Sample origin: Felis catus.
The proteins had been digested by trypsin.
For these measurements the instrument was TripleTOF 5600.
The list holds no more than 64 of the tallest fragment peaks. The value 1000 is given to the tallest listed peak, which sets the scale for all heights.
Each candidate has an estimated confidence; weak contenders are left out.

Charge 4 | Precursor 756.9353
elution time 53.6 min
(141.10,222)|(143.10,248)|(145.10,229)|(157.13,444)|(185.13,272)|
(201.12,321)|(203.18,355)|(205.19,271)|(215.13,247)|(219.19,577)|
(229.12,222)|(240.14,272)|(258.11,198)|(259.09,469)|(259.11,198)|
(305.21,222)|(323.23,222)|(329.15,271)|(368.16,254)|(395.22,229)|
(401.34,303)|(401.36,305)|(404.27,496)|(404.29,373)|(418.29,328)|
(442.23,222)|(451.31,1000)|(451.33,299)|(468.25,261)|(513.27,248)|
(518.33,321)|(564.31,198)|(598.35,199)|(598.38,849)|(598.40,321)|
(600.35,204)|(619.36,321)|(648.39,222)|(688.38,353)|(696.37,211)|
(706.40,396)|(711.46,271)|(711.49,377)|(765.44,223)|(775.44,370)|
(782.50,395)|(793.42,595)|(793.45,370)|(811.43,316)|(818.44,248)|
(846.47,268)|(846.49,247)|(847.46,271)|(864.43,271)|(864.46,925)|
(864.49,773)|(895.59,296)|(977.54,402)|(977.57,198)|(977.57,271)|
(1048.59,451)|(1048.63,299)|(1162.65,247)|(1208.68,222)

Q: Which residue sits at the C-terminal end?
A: K, that is, lysine.

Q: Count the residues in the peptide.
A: It contains 24 residues.

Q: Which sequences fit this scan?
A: [+304.2054]-VNTSSALANVDLALEQGAALALFK[+304.2054], probability 99%

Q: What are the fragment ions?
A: 451.31 (y1) | 598.38 (y2) | 711.46 (y3) | 782.50 (y4) | 895.59 (y5) | 518.33 (b2) | 706.40 (b4) | 793.42 (b5) | 864.46 (b6) | 977.57 (b7) | 1048.59 (b8) | 1162.65 (b9) | 688.38 (b4-H2O) | 846.47 (b6-H2O) | 847.46 (b6-NH3) | 765.44 (a5) | 329.15 (internal NVD) | 305.21 (tag ion)

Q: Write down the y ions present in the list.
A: y1, y2, y3, y4 and y5.

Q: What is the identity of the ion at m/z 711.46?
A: For m/z 711.46, the assignment is y3: the last 3 residues (LFK), charge 1+.

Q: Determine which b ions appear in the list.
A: b2, b4, b5, b6, b7, b8 and b9.

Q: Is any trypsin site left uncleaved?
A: None.